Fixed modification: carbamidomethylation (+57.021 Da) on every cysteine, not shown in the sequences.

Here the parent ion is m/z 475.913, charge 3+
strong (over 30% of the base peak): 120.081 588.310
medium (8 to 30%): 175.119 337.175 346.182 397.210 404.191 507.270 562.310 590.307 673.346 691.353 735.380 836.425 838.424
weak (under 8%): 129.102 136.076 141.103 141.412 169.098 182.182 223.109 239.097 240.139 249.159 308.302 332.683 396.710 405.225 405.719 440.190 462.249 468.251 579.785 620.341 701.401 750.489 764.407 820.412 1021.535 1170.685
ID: PAVHGQTFLANDR, 99%
Mods: none
Chemical formula: C62H96N20O19
Share of listed intensity explained: 76%
Cleavages seen: 9 of 12
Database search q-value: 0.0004
Cleavage: one end was not made by the enzyme
Order not fixed by the main ion series: P1-A2, L9-A10, N11-D12
Fragment assignments:
y1 175.12
y3 404.19
y5 588.31
y6 735.38
y7 836.43
y10^2 579.79
b2 169.10
b4 405.23
b5 462.25
b6 590.31
b7 691.35
b7^2 346.18
b8 838.42
b7-18 673.35
b7-18^2 337.18
b8-18 820.41
a2 141.10
a6 562.31
immonium F 120.08

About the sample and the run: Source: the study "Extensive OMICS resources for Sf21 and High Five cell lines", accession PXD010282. Organisms in this study: Spodoptera frugiperda and Trichoplusia ni. Sample details: strain: High Five; material: cells; extract: tryptic peptides, high pH reversed-phase prefractionated; method: MaxQuant Andromeda peak list, HCD FTMS. The peptides result from digestion with trypsin. The software merged each recognised isotope cluster into one peak at charge 1.